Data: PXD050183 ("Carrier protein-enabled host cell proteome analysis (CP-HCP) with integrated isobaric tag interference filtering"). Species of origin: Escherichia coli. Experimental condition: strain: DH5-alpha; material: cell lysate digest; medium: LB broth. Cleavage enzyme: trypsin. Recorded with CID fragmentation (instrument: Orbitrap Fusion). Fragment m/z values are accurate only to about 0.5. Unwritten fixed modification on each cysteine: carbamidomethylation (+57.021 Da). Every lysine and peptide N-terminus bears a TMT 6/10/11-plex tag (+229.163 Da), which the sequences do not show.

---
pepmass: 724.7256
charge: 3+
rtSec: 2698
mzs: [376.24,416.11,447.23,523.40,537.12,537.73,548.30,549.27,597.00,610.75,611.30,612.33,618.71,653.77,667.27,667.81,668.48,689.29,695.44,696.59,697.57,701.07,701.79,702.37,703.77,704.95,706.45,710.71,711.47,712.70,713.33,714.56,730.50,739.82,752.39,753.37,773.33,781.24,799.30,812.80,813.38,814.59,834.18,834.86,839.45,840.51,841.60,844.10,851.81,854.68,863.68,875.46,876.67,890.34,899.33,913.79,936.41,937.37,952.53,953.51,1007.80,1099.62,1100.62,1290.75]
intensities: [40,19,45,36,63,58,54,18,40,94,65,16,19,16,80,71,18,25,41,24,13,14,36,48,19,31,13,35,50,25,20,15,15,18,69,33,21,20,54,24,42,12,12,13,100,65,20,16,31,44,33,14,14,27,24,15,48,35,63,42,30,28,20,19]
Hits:
#1 ADQTQYHFLSGFTAK (0.99)
Elemental formula: C94[13C]8H152N22[15N]2O28; Bonds covered: 10 of 14; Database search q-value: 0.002; From protein: Phosphoenolpyruvate carboxykinase (ATP) (pckA, Q8X733); Residues: 376-390; Taxon: Escherichia coli; Peptide ends: one end was not made by the enzyme; Order not shown by the fragments: A1-D2, Q3-Q5, Y6-H7
Ion assignments: 376.24 is y1 | 416.11 is b2 | 447.23 is y2 | 537.12 is b7^2 | 548.30 is y3 | 549.27 is y3 iso1 | 610.75 is b8^2 | 618.71 is y9^2 or y14-18^3 | 667.27 is b9^2 | 695.44 is y4 | 696.59 is y4 iso1 | 710.71 is b10^2 | 730.50 is b11-18^2 | 739.82 is b11^2 | 752.39 is y5 | 753.37 is y5 iso1 | 773.33 is b5 | 813.38 is b12^2 | 839.45 is y6 | 840.51 is y6 iso1 | 863.68 is b13^2 | 899.33 is b14^2 | 936.41 is b6 or y14^2 | 952.53 is y7 | 953.51 is y7 iso1 | 1099.62 is y8 | 1100.62 is y8 iso1